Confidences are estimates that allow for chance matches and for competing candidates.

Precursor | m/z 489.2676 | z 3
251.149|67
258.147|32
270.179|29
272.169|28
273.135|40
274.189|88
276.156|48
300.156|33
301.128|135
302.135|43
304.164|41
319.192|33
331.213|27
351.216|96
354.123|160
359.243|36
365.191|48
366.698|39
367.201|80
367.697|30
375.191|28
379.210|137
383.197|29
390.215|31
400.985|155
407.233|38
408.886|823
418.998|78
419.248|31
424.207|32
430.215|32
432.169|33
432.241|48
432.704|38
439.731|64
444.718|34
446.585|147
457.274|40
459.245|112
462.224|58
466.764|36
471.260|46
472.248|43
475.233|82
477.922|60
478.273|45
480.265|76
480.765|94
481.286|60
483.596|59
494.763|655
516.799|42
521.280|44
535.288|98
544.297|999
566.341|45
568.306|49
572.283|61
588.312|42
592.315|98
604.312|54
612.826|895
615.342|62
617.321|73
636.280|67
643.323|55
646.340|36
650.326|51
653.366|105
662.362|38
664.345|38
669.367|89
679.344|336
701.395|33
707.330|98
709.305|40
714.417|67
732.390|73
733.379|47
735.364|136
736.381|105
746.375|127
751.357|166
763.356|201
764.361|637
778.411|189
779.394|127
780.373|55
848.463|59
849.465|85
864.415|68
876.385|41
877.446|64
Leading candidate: GAIHVAGSREELAR (very strong)
Mods: none; Calculated mass: 1464.7797 Da; Precursor error: +0.8 ppm; Bonds covered: 8 of 13; From protein: HDIG domain protein (MXAN_4737, Q1D374); Protein's organism: Myxococcus xanthus; Stretches of unproven order: G1-A2, G7-R9, L12-A13
Assignments: 359.243 = y3 | 617.321 = y5 | 459.245 = y8++ | 494.763 = y9++ | 544.297 = y10++ | 612.826 = y11++ | 408.886 = y11+++ | 669.367 = y12++ | 379.210 = b4 | 478.273 = b5 | 849.465 = b9 | 646.340 = b13++ | 471.260 = y4-NH3 | 300.156 = y5-H2O++ | 535.288 = y10-H2O++ | 604.312 = y11-NH3++ | 351.216 = a4 | 483.596 = p-NH3+++ | 365.191 = HVAG internal

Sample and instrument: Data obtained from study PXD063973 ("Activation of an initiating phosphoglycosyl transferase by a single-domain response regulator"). The specimen is from Myxococcus xanthus DK 1622. Sample conditions: strain: DK1622 background; material: cells. Proteolysis was carried out with trypsin. Which instrument and fragmentation? Orbitrap Exploris 480 and HCD.